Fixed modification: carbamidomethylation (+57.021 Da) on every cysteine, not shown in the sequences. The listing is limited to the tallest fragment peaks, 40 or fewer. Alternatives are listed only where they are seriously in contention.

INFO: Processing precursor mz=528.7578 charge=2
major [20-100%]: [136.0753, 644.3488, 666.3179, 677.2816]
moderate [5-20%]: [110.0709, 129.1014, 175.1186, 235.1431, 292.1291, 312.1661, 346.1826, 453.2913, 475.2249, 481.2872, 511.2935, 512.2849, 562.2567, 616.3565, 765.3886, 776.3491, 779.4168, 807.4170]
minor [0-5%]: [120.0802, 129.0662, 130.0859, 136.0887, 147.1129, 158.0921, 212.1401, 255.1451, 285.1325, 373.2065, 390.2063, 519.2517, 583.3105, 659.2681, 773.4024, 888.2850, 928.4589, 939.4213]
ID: GAYVFENTR
Certainty: 0.99
Mods: none | Calculated monoisotopic mass: 1055.5036 Da | Precursor error: -2.4 ppm | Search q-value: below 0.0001 | Precursor neutral mass: 1055.501 Da
Labelled peaks:
175.1186  y1
390.2063  y3
519.2517  y4
666.3179  y5
765.3886  y6
928.4589  y7
129.0662  b2
292.1291  b3
158.0921  y1-17
120.0802  immonium F
136.0753  immonium Y
Further peaks fit a co-eluting peptide: RGPGLYYVDSEGNR [z=3] - y3 346.1826, y4 475.2249, b5 481.2872, y5 562.2567, b6 644.3488, y6 677.2816, y7 776.3491, b7 807.4170, y8 939.4213

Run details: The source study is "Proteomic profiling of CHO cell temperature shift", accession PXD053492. This sample is of Cricetulus griseus origin. Cleavage enzyme: trypsin. The mass spectrometer used was Orbitrap Eclipse, with HCD as the fragmentation method.